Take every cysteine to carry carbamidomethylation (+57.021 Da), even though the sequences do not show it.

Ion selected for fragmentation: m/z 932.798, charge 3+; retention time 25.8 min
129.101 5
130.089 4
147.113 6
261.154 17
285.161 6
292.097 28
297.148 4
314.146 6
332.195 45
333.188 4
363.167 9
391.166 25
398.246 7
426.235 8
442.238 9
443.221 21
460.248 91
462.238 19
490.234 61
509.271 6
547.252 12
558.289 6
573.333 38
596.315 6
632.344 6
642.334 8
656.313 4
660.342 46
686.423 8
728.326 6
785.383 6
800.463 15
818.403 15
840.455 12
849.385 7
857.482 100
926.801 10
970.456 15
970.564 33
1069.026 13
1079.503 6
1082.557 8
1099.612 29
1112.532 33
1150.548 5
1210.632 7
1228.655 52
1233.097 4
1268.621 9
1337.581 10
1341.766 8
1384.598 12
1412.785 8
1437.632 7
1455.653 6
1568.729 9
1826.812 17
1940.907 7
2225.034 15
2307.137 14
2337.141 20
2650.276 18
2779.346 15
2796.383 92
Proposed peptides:
  SGM(ox)VVGLGTGSTSSM(ox)AIEELGNLIQANK	0.99
Modified residues: oxidation on M3 and oxidation on M15
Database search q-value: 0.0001
Order taken from the database: S1-M3, G8-T9, G10-S13, S14-M15
Explained peaks:
- y(1)-18, 129.10
- y(1)-17, 130.09
- y(1), 147.11
- y(2), 261.15
- b(3), 292.10
- QAN internal, 314.15
- y(3), 332.20
- b(4), 391.17
- b(5)-64, 426.24
- y(4)-18, 442.24
- y(4)-17, 443.22
- y(4), 460.25
- a(5), 462.24
- b(5), 490.23
- b(6), 547.25
- y(5), 573.33
- a(7), 632.34
- b(7)-18, 642.33
- b(7), 660.34
- y(6), 686.42
- y(7), 800.46
- b(9), 818.40
- y(8)-17, 840.46
- y(8), 857.48
- precursor-18^3+, 926.80
- y(9), 970.56
- y(21)^2+, 1069.03
- y(10), 1099.61
- b(13), 1150.55
- y(11)-18, 1210.63
- y(11), 1228.66
- b(15), 1384.60
- y(13), 1412.79
- b(16)-18, 1437.63
- b(16), 1455.65
- b(17), 1568.73
- b(19), 1826.81
- y(23), 2307.14
- b(24), 2337.14
- b(27), 2650.28
- precursor, 2796.38

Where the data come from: Conditions of this sample: organism: Physcomitrella patens. The sample was digested using trypsin. Instrument | TripleTOF 5600.